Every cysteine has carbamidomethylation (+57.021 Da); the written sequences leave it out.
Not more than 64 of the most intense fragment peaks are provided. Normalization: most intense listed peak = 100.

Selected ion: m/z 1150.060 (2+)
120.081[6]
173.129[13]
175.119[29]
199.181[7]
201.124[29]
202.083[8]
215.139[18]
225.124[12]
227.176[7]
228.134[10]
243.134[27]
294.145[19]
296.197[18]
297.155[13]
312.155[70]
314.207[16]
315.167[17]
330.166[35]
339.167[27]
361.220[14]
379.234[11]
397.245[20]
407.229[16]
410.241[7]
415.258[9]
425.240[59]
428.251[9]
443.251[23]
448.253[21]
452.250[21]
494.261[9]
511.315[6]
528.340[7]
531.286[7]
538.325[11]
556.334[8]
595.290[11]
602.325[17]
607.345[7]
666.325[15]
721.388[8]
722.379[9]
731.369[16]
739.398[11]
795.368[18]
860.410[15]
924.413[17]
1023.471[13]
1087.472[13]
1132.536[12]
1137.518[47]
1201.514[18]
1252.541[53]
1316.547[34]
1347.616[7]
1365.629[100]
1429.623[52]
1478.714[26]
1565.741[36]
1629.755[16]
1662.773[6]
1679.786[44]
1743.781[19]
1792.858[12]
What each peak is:
y1 +R 175.119
y3 +SV 361.220
y4 +S 448.253
y5 +M(+15.99) 595.290
y6 +A 666.325
y7 +E 795.368
y8 +E 924.413
y9 +Y 1087.472
y10 +N 1201.514
y11 +D 1316.547
y12 +L 1429.623
y14 +SI 1629.755
y15 +N 1743.781
b2 +EL 243.134
b3 +S 330.166
b4 +L 443.251
b5 +L 556.334
y5-CH4SO 531.286
y6-CH4SO 602.325
y7-CH4SO 731.369
y8-CH4SO 860.410
y9-CH4SO 1023.471
y10-CH4SO 1137.518
y11-CH4SO 1252.541
y12-CH4SO 1365.629
y13-CH4SO 1478.714
y14-CH4SO 1565.741
y15-CH4SO 1679.786
b2-H2O 225.124
b3-H2O 312.155
b4-H2O 425.240
b5-H2O 538.325
b7-H2O 739.398
a2 215.139
a4 415.258
a5 528.340
int LS-CO 173.129
int LL-CO 199.181
int LS 201.124
int NS 202.083
int LL 227.176
int LN 228.134
int LSL-H2O 296.197
int LNS-H2O 297.155
int LSL 314.207
int LNS 315.167
int SLLN 428.251
Top candidate: ELSLLNSILDNYEEAM(+15.99)SSVR
Probability: 99%
PTMs: oxidation on M16
Theoretical neutral mass: 2298.1049 Da
Backbone bonds with an ion: 16 of 19
Measured neutral mass: 2298.105 Da
Residues whose order the peaks leave open: E1-L2, S7-I8, S18-V19

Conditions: The study's record names Spodoptera frugiperda and Trichoplusia ni. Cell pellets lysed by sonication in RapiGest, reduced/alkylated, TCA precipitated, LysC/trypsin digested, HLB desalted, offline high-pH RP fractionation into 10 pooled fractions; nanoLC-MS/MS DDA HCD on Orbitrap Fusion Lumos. Recorded for this sample: strain: Sf21; material: cells; extract: tryptic peptides, high pH reversed-phase prefractionated; method: MaxQuant Andromeda peak list, HCD FTMS. The protease used was trypsin. Fragment m/z values are singly charged equivalents where a charge could be assigned, and as recorded otherwise.